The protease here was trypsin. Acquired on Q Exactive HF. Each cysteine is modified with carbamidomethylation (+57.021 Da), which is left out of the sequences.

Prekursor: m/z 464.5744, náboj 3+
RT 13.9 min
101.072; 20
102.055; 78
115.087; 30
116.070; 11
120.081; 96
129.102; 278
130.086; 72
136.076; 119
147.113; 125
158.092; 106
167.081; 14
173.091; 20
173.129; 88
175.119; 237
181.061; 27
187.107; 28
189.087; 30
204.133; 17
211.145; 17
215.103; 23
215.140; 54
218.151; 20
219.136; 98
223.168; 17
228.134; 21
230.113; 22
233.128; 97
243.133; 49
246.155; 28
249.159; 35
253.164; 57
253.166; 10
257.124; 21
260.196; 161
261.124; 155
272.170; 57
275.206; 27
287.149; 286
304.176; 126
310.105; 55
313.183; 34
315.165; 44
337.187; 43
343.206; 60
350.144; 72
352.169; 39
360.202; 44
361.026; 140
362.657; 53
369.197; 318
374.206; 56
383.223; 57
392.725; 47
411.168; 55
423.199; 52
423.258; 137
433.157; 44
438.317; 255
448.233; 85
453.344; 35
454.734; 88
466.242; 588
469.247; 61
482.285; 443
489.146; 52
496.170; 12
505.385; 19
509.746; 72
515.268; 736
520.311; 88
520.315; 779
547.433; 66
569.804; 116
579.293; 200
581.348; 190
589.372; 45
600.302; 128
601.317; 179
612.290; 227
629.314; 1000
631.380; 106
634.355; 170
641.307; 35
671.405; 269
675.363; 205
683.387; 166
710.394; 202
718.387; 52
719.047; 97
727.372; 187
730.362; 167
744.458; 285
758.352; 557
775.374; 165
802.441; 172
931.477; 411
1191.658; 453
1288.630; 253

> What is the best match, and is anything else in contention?
FRPNNENPYLK, probability 99%

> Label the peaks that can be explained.
m/z 629.314: b(5)
m/z 515.268: b(4)
m/z 758.352: b(6)
m/z 287.149: b(2)-NH3
m/z 129.102: y(1)-H2O
m/z 612.290: b(5)-NH3
m/z 601.317: a(5)
m/z 634.355: y(5)
m/z 730.362: a(6)
m/z 260.196: y(2)
m/z 423.258: y(3)
m/z 304.176: b(2)
m/z 147.113: y(1)
m/z 136.076: Imm-Y
m/z 120.081: Imm-F
m/z 520.311: y(4)
m/z 102.055: Imm-E
m/z 130.086: y(1)-NH3
m/z 383.223: b(3)-H2O
m/z 374.206: int. PYL

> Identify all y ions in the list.
y1, y2, y3, y4 and y5.